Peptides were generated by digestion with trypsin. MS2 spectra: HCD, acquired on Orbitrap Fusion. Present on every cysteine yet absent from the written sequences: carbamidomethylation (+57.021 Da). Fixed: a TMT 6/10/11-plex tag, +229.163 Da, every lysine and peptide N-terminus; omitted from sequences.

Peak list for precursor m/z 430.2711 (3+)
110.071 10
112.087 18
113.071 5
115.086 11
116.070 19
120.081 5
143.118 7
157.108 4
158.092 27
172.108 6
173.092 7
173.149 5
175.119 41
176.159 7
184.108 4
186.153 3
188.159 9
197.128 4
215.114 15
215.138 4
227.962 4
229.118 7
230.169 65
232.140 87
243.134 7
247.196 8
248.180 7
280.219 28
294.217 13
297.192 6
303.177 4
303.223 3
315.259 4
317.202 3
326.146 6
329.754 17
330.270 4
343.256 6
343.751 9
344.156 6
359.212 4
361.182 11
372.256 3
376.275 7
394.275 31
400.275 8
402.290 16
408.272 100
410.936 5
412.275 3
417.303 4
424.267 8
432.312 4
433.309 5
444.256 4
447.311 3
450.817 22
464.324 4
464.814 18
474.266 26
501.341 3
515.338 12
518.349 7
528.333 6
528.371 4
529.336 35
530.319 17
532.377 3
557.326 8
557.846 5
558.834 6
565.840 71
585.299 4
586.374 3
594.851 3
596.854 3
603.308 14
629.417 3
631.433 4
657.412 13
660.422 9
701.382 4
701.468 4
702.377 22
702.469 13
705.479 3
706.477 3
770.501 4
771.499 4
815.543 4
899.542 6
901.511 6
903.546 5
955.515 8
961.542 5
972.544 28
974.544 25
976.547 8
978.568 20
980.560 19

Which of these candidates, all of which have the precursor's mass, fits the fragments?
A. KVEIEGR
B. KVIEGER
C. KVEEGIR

A, KVEIEGR.

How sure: confident
Fragment annotation: Imm-R-NH3 112.087, y1-H2O 157.108, y1-NH3 158.092, y1 175.119, y2-NH3 215.114, intact tag 230.169, y2 232.140, b1²⁺ 294.217, b2²⁺ 343.751, y3-NH3 344.156, y3 361.182, b3²⁺ 408.272, precursor-H2O³⁺ 424.267, b4²⁺ 464.814, y4 474.266, b5²⁺ 529.336, b6²⁺ 557.846, y5-H2O 585.299, y5 603.308, y6 702.377, b3 815.543